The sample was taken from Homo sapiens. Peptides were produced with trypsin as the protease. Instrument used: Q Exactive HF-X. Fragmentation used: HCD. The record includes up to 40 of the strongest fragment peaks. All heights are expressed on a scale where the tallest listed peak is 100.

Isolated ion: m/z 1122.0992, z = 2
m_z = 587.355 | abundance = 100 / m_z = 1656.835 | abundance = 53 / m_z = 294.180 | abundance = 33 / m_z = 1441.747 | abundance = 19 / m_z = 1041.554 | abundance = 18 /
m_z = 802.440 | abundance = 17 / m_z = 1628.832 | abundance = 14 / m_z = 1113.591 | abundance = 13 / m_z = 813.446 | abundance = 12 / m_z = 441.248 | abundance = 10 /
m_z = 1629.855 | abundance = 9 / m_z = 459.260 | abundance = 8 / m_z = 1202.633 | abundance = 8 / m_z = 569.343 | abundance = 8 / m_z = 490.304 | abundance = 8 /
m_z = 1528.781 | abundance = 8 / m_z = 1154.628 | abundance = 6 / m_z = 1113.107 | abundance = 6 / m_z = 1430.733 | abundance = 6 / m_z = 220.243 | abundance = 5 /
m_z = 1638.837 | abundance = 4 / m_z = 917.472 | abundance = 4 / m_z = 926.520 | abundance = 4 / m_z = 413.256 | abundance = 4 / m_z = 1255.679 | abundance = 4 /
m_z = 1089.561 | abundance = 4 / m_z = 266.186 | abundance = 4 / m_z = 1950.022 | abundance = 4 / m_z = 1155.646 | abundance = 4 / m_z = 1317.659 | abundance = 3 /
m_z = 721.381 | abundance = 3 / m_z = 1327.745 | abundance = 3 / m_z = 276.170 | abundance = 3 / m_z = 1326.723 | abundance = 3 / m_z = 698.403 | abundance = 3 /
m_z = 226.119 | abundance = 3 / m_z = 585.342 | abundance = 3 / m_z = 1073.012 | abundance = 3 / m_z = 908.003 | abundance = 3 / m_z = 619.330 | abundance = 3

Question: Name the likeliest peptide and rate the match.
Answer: VSLERLDLDLTADSQPPVFK [confident]

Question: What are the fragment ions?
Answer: 226.119 is internal QP, 276.170 is y2-H2O, 294.180 is y2, 441.248 is internal PPVF, 490.304 is y4, 585.342 is b5, 587.355 is y5, 721.381 is b13++, 802.440 is y7, 813.446 is b7, 908.003 is y16++, 917.472 is y8, 926.520 is b8, 1041.554 is b9, 1089.561 is y10, 1113.107 is precursor-H2O++, 1113.591 is precursor-NH3++, 1154.628 is b10, 1202.633 is y11, 1255.679 is b11, 1317.659 is y12, 1326.723 is b12, 1430.733 is y13, 1441.747 is b13, 1528.781 is b14, 1638.837 is b15-H2O, 1656.835 is b15, 1950.022 is b18